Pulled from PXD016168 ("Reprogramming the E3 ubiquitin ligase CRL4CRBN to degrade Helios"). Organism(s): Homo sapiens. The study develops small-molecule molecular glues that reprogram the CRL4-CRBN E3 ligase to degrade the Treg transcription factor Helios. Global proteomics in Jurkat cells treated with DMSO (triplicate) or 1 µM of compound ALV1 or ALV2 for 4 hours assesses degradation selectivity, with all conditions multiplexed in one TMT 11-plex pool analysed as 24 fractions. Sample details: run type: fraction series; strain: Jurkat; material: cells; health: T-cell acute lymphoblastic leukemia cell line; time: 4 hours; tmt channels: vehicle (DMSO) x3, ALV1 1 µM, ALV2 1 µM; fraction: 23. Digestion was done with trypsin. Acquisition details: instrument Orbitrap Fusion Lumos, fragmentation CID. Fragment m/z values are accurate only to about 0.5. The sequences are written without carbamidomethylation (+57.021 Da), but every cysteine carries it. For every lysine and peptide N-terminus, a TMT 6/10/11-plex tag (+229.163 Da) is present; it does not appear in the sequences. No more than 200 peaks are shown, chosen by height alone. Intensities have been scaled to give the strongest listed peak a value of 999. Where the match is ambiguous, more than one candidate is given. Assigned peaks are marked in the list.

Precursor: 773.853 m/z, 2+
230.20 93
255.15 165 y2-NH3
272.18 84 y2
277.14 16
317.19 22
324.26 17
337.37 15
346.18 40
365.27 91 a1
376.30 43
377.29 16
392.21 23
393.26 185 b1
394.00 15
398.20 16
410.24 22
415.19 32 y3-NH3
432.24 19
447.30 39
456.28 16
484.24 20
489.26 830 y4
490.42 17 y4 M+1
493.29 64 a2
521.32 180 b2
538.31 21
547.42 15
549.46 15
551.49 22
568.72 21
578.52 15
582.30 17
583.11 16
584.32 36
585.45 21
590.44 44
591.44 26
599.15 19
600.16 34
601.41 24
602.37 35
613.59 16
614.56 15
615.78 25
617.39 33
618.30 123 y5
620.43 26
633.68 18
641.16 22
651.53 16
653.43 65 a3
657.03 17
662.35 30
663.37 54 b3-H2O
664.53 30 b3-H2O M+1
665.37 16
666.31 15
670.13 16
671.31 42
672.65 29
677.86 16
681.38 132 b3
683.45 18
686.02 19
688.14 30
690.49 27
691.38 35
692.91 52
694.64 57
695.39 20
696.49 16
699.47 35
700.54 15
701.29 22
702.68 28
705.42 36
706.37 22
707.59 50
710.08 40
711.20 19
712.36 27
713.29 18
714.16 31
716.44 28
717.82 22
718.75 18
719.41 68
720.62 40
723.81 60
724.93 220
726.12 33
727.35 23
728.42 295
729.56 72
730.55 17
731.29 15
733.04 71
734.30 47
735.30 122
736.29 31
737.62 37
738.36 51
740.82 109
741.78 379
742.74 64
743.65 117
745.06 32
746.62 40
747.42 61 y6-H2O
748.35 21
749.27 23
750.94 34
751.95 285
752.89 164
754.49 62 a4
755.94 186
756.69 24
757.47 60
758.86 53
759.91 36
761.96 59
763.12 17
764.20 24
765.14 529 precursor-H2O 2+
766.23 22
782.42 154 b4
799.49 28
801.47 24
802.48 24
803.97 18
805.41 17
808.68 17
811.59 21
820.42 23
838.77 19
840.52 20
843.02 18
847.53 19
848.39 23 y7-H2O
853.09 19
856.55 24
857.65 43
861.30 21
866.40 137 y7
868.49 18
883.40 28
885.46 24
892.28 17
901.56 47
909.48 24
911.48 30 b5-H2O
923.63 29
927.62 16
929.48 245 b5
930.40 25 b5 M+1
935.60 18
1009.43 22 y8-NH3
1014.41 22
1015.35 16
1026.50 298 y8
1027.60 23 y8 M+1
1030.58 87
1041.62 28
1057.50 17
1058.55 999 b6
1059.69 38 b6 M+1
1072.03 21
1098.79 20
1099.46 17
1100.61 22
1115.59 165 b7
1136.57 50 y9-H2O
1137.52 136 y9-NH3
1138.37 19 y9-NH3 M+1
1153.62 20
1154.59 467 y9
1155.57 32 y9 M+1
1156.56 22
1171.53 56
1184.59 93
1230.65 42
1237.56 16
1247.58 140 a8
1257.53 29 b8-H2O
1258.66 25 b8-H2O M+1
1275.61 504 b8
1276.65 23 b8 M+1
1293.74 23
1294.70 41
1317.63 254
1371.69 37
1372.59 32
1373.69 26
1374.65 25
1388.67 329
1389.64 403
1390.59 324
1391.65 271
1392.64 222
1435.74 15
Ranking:
* YQCTFEGCPR (near certain)
PTMs: only the fixed ones
Formula: C63[13C]4H100N17[15N]O20S2
Calculated mass: 1545.6907 Da
Share of listed intensity explained: 44%
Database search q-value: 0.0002
Taxon: Homo sapiens
Neutral mass: 1545.691 Da